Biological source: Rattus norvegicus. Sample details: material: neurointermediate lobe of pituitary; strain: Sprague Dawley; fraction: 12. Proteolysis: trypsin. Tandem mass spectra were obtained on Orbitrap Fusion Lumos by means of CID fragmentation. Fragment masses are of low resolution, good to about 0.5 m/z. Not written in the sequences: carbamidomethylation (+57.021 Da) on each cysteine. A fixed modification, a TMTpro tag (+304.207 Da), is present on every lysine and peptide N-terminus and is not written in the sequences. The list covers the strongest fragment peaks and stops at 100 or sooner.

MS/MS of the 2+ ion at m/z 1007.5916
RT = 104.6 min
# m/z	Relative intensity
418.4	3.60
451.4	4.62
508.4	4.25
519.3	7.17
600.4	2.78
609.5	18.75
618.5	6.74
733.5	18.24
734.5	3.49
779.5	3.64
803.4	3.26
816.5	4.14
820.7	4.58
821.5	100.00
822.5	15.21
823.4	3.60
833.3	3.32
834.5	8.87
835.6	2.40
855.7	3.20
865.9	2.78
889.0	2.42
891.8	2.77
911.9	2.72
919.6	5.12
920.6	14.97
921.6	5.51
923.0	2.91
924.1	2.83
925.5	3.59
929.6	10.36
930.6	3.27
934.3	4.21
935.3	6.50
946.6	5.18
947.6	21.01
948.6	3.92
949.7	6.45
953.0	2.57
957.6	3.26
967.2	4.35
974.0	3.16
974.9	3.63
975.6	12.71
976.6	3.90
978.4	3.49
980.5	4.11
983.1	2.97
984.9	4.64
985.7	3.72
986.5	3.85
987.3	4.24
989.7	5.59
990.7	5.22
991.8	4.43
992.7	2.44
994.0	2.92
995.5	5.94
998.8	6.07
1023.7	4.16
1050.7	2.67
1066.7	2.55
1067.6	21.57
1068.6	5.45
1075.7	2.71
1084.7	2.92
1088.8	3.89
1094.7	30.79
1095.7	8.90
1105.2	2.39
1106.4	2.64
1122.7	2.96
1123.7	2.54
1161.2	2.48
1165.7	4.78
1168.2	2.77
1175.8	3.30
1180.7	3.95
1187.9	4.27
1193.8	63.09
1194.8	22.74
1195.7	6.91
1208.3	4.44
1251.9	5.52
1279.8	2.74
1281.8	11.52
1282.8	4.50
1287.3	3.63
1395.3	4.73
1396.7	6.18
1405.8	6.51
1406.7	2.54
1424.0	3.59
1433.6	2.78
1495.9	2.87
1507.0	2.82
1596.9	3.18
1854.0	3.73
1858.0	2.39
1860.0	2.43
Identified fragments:
| m/z | ion |
|---|---|
| 451.4 | y1 |
| 508.4 | y2 |
| 609.5 | y3 |
| 821.5 | y5 |
| 920.6 | y6 |
| 1067.6 | y7 |
| 1180.7 | y8 |
| 1281.8 | y9 |
| 1396.7 | y10 |
| 1495.9 | y11 |
| 1596.9 | y12 |
| 418.4 | b1 |
| 519.3 | b2 |
| 618.5 | b3 |
| 733.5 | b4 |
| 834.5 | b5 |
| 947.6 | b6 |
| 1094.7 | b7 |
| 1193.8 | b8 |
| 1405.8 | b10 |
| 1507.0 | b11 |
| 600.4 | b3-H2O |
| 816.5 | b5-H2O |
| 929.6 | b6-H2O |
| 1175.8 | b8-H2O |
| 919.6 | a6 |
| 734.5 | b4 M+1 |
| 822.5 | y5 M+1 |
| 835.6 | b5 M+1 |
| 921.6 | y6 M+1 |
| 930.6 | b6-H2O M+1 |
| 948.6 | b6 M+1 |
| 1068.6 | y7 M+1 |
| 1095.7 | b7 M+1 |
| 1194.8 | b8 M+1 |
| 1282.8 | y9 M+1 |
| 1406.7 | b10 M+1 |
Call: LTVDTIFVPN(+0.98)TGK
Estimated confidence: 99%
Monoisotopic mass: 2013.1643 Da
Bond coverage: 11 of 12
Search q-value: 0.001
Protein: Non-selective voltage-gated ion channel VDAC3 (Vdac3, Q9R1Z0)
Protein's organism: Rattus norvegicus
Order taken from the database: P9-N10